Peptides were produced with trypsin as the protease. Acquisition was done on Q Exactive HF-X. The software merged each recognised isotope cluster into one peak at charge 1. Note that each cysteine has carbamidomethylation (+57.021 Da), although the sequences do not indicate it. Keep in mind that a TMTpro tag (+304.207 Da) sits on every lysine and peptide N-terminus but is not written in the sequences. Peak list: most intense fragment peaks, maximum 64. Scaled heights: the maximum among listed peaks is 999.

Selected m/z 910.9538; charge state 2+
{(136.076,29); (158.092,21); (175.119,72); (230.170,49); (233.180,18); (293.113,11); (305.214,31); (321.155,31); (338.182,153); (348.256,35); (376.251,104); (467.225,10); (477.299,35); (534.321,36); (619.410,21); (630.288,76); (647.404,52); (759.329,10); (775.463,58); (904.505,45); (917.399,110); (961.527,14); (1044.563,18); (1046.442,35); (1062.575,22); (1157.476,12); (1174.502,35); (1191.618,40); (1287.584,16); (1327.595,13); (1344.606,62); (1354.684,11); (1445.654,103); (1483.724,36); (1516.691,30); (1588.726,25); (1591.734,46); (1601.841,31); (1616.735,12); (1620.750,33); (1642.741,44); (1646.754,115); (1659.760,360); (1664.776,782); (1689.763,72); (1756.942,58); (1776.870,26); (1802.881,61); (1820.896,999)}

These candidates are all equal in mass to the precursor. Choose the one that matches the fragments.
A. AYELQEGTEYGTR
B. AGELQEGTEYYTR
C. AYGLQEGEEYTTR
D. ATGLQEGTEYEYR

Best fit: D
How many b and y ions does each candidate match? 3 for A, 4 for B, 3 for C and 22 for D.

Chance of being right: 99%
Identified fragments:
136.076  Imm-Y
158.092  y1-NH3
175.119  y1
305.214  intact tag
321.155  y2-NH3
338.182  y2
348.256  a1
376.251  b1
467.225  y3
477.299  b2
534.321  b3
619.410  a4
630.288  y4
647.404  b4
759.329  y5
775.463  b5
904.505  b6
917.399  y7
961.527  b7
1044.563  b8-H2O
1046.442  y8
1062.575  b8
1157.476  y9-NH3
1174.502  y9
1191.618  b9
1287.584  y10
1344.606  y11
1354.684  b10
1445.654  y12
1483.724  b11
1820.896  precursor